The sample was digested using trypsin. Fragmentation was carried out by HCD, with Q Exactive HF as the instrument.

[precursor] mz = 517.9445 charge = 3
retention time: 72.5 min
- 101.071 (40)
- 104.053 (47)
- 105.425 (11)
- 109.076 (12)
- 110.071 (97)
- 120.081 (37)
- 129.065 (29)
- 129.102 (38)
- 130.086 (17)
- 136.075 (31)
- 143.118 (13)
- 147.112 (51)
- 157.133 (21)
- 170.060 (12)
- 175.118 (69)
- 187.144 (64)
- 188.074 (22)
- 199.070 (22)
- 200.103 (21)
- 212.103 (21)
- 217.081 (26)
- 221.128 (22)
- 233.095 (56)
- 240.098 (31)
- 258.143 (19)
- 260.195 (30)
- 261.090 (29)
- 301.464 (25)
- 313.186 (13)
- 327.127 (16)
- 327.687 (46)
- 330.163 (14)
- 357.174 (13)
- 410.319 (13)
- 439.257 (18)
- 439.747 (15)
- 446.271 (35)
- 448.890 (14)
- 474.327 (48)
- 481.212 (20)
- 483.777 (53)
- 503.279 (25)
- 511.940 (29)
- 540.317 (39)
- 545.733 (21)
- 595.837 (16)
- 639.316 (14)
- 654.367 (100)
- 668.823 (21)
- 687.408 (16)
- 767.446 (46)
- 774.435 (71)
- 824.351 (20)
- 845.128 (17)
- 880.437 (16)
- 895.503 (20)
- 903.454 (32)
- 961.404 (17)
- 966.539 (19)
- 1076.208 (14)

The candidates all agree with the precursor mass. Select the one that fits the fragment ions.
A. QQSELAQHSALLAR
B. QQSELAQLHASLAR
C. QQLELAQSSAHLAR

Chosen: B (QQSELAQLHASLAR). Count the b and y ions that match: 6 for A, 9 for B and 3 for C.

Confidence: secure
Annotated peaks:
101.071	a1
110.071	Imm-H
175.118	y1
199.070	int(SE-H2O)
200.103	int(AQ)
217.081	int(SE)
240.098	b2-NH3
313.186	int(LAQ)
327.127	b3-NH3
327.687	y6++
330.163	int(SEL)
439.257	y8-H2O++
439.747	y8-NH3++
446.271	y4
483.777	y9++
511.940	p-H2O+++
540.317	y10++
595.837	y11-H2O++
654.367	y6
767.446	y7
895.503	y8
966.539	y9